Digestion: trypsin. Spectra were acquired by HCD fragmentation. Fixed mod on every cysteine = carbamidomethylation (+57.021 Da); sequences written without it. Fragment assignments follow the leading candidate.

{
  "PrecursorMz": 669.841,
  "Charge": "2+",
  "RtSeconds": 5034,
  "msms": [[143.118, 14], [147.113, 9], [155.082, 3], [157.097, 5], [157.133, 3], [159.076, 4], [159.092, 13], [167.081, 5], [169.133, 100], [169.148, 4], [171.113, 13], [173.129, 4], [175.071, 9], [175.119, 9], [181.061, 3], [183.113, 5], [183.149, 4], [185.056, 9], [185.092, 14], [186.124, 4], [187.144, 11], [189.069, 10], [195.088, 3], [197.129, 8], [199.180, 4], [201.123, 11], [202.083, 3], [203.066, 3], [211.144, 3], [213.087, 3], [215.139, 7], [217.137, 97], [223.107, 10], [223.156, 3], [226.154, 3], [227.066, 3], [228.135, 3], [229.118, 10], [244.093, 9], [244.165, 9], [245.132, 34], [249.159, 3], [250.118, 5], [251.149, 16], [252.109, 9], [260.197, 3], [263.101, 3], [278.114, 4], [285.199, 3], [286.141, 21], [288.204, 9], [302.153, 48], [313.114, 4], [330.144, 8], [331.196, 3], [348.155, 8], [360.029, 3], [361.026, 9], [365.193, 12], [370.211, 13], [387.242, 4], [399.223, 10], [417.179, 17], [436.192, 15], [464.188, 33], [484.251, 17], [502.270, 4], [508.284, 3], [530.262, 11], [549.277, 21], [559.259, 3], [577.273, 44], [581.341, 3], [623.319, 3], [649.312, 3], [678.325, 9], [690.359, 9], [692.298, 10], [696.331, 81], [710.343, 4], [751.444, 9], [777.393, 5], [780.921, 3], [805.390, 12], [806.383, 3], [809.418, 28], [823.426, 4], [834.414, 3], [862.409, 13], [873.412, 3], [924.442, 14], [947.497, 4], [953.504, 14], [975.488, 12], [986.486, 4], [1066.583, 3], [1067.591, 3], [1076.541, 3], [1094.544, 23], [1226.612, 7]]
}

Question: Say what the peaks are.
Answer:
  370.211 y(3)
  484.251 y(5)
  696.331 y(7)
  809.418 y(8)
  924.442 y(9)
  1094.544 y(11)
  245.132 b(2)
  302.153 b(3)
  530.262 b(5)
  215.139 y(2)-H2O
  678.325 y(7)-H2O
  1076.541 y(11)-H2O
  217.137 a(2)
  502.270 a(5)
  252.109 GGH internal
  286.141 GLD internal
  365.193 GGHL internal
  399.223 GLDL internal
  417.179 MGLD internal
  464.188 PDGGH internal
  577.273 PDGGHL internal

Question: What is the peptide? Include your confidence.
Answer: IMGLDLPDGGHLT
Certainty: 0.99

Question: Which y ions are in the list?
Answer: y3, y5, y7, y8, y9 and y11.

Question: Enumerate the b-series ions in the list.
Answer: b2, b3 and b5.